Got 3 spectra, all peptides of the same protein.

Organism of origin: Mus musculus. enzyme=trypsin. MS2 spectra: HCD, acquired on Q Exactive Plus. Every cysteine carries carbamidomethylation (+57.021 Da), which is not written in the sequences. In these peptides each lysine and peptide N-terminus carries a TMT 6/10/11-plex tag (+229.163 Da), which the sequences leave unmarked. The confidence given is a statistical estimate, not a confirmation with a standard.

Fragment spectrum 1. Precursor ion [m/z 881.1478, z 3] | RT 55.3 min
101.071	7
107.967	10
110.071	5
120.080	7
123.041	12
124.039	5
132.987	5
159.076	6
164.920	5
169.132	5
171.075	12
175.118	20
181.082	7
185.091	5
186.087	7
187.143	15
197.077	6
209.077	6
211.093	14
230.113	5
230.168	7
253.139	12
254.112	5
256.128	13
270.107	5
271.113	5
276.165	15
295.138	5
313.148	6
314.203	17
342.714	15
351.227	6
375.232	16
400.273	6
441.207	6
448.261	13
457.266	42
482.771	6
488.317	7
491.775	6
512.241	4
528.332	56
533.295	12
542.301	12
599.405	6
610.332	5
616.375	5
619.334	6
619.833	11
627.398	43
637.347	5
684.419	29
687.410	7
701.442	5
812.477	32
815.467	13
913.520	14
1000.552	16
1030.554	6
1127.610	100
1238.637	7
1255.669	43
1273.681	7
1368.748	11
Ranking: {"GLQVGQTSTATIQPSQQAQIVTR": "99%"}
Peak labels: 1127.610 is y10+, 528.332 is b3+, 627.398 is b4+, 1255.669 is y11+, 812.477 is b6+, 684.419 is b5+, 175.118 is y1+, 314.203 is internal IVT, 1000.552 is b8+, 375.232 is y3+, 276.165 is y2+, 913.520 is b7+, 815.467 is y7+, 1368.748 is y12+, 186.087 is internal GQ, 101.071 is imm. Q, 687.410 is y6+, 230.168 is tag ion, 1273.681 is b11+, 488.317 is y4+, 1238.637 is y11-NH3+, 599.405 is a4+, 619.334 is y11-H2O++, 1030.554 is y9+, 313.148 is internal QPS, 400.273 is b2+, 441.207 is internal QPSQ, 616.375 is y5+, 295.138 is internal QPS-H2O, 185.091 is internal PS, 230.113 is internal QT, 512.241 is internal PSQQA

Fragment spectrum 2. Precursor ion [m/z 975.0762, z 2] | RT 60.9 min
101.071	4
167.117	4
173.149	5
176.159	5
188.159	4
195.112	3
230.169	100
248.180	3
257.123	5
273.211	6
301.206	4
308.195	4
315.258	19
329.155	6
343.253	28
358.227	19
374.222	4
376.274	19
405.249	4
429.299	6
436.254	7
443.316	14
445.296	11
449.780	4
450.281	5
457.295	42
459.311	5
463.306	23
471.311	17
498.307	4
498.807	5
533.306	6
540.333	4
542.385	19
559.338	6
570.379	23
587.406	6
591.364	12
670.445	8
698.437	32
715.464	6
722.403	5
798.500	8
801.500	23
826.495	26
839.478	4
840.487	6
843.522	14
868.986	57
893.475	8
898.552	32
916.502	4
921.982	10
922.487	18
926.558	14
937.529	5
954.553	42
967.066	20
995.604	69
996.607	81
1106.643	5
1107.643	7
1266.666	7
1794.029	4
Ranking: {"INLQQQPPPLQSK": "99%"}
Peak labels: 230.169 is tag ion, 996.607 is y7+ isotope, 995.604 is y7+, 457.295 is b2+, 954.553 is b6+, 898.552 is y6+, 698.437 is b4+, 343.253 is b1+, 826.495 is b5+, 463.306 is y2+, 801.500 is y5+, 570.379 is b3+, 376.274 is y1+, 542.385 is a3+, 315.258 is a1+, 926.558 is a6+, 591.364 is y3+, 445.296 is y2-H2O+, 670.445 is a4+, 798.500 is a5+, 1107.643 is y8-NH3+ isotope, 436.254 is internal PPLQ, 429.299 is a2+, 533.306 is internal PPPLQ, 1106.643 is y8-NH3+, 257.123 is internal QQ, 498.807 is y7++ isotope, 937.529 is b6-NH3+, 449.780 is y6++, 498.307 is y7++, 405.249 is internal PPPL, 101.071 is imm. Q, 308.195 is internal PPL, 167.117 is internal PP-CO, 195.112 is internal PP

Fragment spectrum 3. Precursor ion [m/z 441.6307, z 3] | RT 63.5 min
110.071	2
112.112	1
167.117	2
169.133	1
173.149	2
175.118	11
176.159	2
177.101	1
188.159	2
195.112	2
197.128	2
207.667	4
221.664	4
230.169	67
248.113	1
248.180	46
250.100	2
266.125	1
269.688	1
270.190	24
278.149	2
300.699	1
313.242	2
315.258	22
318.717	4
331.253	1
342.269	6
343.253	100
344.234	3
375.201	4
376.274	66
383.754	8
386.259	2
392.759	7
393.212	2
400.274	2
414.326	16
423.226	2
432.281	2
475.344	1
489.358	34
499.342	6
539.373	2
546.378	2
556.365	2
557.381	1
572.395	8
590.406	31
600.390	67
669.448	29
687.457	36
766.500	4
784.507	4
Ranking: {"IVPPPTLK": "99%"}
Peak labels: 343.253 is b1+, 230.169 is tag ion, 376.274 is y1+, 687.457 is y4+, 489.358 is y2+, 590.406 is y3+, 669.448 is y4-H2O+, 315.258 is a1+, 414.326 is a2+, 383.754 is y5-H2O++, 572.395 is y3-H2O+, 392.759 is y5++, 766.500 is y5-H2O+, 784.507 is y5+, 344.234 is y4++, 539.373 is b3+, 197.128 is internal VP, 432.281 is y6-H2O++, 393.212 is internal PPPT, 167.117 is internal PP-CO, 195.112 is internal PP, 169.133 is internal VP-CO

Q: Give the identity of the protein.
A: TOX high mobility group box family member 4 (Tox4, Q8BU11).

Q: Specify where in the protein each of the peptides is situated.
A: GLQVGQTSTATIQPSQQAQIVTR (399-421), INLQQQPPPLQSK (480-492), IVPPPTLK (493-500).

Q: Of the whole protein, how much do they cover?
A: Of the 619 residues in the protein, the peptides cover 44, or 7%.